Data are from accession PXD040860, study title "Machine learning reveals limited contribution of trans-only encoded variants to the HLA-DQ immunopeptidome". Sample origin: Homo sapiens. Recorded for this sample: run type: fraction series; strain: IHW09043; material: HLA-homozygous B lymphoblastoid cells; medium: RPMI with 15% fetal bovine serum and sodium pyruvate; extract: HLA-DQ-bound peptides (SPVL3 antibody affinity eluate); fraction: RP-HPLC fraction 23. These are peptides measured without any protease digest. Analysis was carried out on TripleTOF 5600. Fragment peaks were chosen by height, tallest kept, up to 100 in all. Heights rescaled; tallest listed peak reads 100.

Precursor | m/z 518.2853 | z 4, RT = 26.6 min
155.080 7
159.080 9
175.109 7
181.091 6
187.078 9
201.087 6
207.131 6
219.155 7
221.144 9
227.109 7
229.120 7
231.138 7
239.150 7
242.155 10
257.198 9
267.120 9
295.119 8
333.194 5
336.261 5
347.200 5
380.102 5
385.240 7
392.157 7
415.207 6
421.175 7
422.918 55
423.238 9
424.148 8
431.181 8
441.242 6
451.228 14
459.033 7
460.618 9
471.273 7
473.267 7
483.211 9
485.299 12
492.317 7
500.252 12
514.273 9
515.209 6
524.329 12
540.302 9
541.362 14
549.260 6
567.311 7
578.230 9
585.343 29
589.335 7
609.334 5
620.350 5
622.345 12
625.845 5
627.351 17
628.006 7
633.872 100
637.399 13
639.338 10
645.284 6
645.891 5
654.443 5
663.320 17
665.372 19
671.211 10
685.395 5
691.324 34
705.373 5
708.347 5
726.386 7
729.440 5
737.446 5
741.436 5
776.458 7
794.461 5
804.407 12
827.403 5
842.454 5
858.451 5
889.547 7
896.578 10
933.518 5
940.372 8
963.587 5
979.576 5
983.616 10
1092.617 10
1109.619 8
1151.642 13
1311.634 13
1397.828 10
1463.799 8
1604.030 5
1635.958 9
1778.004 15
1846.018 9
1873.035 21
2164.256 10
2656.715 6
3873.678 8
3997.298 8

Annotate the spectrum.
- y4, 541.362
- y5, 654.443
- y7, 896.578
- y8, 983.616
- y8^2, 492.317
- y10^2, 585.343
- y11^2, 633.872
- y11^3, 422.918
- y12^3, 460.618
- y16^3, 639.338
- b2, 155.080
- b5, 578.230
- b6, 691.324
- b7, 804.407
- y4-NH3, 524.329
- y5-NH3, 637.399
- y10-H2O, 1151.642
- b4-H2O, 431.181
- a6, 663.320

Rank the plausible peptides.
#1 GPM[+15.9949]FELLPGESNKIPRLR - very high, 99%

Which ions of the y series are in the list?
y4, y5, y7, y8, y10, y11, y12 and y16.

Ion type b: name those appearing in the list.
b2, b5, b6 and b7.

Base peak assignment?
The peak at m/z 633.872 is the ion y11^2, which here means the last 11 residues (PGESNKIPRLR), charge 2+.